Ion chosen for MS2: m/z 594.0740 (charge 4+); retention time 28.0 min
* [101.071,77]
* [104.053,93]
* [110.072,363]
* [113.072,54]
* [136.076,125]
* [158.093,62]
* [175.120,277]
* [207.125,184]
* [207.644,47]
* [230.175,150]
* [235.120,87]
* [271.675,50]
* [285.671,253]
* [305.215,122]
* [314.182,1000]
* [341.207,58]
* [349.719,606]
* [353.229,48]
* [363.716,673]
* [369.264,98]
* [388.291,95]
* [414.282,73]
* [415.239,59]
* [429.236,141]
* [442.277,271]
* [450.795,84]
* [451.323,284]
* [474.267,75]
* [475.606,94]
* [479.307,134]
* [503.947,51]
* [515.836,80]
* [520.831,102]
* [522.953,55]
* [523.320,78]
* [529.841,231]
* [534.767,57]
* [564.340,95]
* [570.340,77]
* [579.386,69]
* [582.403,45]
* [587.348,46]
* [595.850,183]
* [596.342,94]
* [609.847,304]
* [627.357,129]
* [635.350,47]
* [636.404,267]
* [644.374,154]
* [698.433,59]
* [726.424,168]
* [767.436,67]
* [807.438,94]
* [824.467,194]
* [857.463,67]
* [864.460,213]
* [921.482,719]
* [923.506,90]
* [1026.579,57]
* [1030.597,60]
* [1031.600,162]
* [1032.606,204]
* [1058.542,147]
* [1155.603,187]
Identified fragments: y6-NH3 2+ at 314.182, y9 at 921.482, immonium H at 110.072, b5 2+ at 609.847, y1 at 175.120, b2-NH3 2+ at 442.277, y8 at 864.460, y11 at 1155.603, internal PH-CO at 207.125, y6 at 644.374, y10 at 1058.542, b3 2+ at 479.307, immonium Y at 136.076, whole tag at 305.215, b4-H2O 2+ at 520.831, b1 2+ at 369.264, y7 at 807.438, internal PH at 235.120, b2 2+ at 450.795, y4 at 474.267, y1-NH3 at 158.093, b9 3+ at 522.953, b8 3+ at 503.947, y5 at 587.348
Putative IDs:
1) (tmtpro)-K(tmtpro)YGTC(cam)PHGGYGLGLER 99%
Modifications: a TMTpro tag on the N-terminus, a TMTpro tag on K1 and carbamidomethylation on C5 | Error: +4.7 ppm | Explained intensity: 48% | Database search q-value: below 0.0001 | Source protein: Asparagine--tRNA ligase, cytoplasmic (Nars1, Q8BP47) | Position in protein: 518-533 | Order not shown by the fragments: T4-C5, G13-E15

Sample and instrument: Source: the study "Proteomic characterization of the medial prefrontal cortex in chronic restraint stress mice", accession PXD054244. organism=Mus musculus. The sample: material: medial prefrontal cortex. Digestion protease: trypsin. Acquisition instrument: Orbitrap Fusion Lumos.